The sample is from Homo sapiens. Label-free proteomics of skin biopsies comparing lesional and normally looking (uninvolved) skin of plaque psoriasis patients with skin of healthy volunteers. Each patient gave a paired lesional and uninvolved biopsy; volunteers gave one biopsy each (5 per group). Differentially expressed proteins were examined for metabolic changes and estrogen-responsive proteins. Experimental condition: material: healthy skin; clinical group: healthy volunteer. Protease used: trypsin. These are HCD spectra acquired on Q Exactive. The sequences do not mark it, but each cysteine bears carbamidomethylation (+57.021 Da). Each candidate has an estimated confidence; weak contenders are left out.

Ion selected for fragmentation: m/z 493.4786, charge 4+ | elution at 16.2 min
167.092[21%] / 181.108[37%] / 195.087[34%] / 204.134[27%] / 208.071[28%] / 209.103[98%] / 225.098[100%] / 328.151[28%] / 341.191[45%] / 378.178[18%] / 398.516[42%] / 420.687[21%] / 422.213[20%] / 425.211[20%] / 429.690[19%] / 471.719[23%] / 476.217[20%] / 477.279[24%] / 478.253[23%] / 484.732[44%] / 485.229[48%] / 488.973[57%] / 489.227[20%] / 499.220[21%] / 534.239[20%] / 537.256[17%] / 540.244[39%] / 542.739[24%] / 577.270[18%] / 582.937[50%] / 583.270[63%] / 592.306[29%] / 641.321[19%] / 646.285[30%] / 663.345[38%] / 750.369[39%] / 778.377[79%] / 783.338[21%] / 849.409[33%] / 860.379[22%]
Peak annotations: 477.279 y4, 592.306 y5, 663.345 y6, 750.369 y7, 537.256 y15^3, 582.937 y16^3, 471.719 y17^4, 225.098 b2, 542.739 b10^2, 488.973 p-18^4, 489.227 p-17^4, 583.270 y16^3 isotope
Proposed peptides:
1. SHHEDRAGHGHSADSSRK | probable, 90%
Formula: C77H119N33O29 | Precursor mass error: +0.1 ppm | Cleavages seen: 8 of 17 | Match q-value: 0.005 | From protein: Filaggrin (FLG, P20930) | Neutral mass: 1969.885 Da | Stretches of unproven order: E4-G10, S15-K18
Apparently also in the isolation window: HAHYHHGK [z=2] - 204.134 y2, 209.103 b2, 341.191 y3, 478.253 y4, 641.321 y5, 646.285 b5, 778.377 y6, 849.409 y7